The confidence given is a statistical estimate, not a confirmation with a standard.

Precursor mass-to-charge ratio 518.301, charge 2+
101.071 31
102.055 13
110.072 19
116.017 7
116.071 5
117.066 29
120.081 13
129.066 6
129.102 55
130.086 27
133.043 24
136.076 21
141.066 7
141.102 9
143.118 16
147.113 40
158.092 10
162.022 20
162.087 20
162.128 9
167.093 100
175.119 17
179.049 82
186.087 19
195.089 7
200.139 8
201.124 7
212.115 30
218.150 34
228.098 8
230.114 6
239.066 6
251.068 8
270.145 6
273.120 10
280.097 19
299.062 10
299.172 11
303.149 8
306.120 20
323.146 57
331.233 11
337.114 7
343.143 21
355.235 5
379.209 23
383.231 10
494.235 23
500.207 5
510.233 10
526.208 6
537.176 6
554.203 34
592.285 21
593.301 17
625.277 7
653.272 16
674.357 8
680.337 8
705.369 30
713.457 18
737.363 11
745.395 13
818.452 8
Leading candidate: (cam)-HQPTAIIAK (confidence 55%) / H(cam)QPTAIIAK (confidence 35%)
Source protein: Transketolase (TKT, P29401)
Protein positions: 233-241
Taxon: Homo sapiens
Fragment annotation under the best match: y1 (147.113), y2 (218.150), y3 (331.233), y7 (713.457), b1 (195.089), b2 (323.146), b5 (592.285), b6 (705.369), b7 (818.452), y1-18 (129.102), y1-17 (130.086), y2-18 (200.139), y2-17 (201.124), b2-17 (306.120), a1 (167.093), int(PTA) (270.145), int(PTAI) (383.231), imm. Q (101.071), imm. H (110.072)

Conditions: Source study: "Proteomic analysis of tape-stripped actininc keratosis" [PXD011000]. Origin (species): Homo sapiens. The peptides come from proteins digested with trypsin. Recorded with HCD fragmentation (instrument: Q Exactive).